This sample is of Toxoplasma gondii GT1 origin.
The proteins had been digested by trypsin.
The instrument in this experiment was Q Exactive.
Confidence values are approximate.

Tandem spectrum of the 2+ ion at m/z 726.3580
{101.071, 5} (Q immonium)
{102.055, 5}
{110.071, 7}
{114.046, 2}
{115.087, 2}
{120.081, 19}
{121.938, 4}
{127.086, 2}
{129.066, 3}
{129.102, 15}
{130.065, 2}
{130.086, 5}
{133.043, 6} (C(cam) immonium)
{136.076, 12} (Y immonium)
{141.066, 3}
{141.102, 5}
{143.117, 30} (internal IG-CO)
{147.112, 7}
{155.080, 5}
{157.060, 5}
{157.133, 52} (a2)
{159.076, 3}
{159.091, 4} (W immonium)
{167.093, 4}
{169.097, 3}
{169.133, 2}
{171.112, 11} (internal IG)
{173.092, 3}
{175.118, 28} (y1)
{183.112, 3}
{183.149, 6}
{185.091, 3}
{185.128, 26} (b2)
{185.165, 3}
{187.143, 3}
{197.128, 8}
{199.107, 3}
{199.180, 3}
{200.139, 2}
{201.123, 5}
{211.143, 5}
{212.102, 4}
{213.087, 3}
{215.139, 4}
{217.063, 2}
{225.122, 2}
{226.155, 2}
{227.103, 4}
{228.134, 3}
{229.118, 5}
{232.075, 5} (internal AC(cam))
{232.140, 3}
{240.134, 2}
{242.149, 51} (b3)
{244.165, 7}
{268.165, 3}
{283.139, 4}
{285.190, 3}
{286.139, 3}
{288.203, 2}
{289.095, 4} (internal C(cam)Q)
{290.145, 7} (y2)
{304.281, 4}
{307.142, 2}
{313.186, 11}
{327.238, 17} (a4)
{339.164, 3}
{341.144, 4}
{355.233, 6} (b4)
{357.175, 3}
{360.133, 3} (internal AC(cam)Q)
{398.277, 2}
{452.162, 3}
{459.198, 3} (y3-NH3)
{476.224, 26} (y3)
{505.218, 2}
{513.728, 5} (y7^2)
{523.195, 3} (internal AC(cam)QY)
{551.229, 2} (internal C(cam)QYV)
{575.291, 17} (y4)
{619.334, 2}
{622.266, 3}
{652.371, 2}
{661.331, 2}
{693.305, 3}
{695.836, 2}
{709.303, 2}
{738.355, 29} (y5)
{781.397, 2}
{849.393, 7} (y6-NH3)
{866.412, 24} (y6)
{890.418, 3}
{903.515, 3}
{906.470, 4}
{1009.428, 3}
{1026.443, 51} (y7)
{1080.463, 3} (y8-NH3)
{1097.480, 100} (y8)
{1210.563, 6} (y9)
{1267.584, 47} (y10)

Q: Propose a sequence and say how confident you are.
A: AIGIAC(cam)QYVWDR (confidence 99%)